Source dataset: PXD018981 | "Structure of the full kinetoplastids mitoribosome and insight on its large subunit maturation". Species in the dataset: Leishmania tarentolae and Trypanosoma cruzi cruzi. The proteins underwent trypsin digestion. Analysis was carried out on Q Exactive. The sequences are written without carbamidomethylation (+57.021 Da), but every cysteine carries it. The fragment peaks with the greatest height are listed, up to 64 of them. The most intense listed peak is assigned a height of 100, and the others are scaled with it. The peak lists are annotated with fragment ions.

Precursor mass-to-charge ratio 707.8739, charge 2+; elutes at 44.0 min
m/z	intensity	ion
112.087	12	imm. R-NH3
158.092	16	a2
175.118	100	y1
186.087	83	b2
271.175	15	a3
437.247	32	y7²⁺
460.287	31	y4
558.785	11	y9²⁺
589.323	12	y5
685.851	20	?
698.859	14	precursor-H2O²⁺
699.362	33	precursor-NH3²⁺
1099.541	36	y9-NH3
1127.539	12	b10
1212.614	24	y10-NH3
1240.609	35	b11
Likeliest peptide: ANINEQREATLR, probability 99%
Modified residues: none
Share of listed intensity explained: 96%
Neutral mass: 1413.733 Da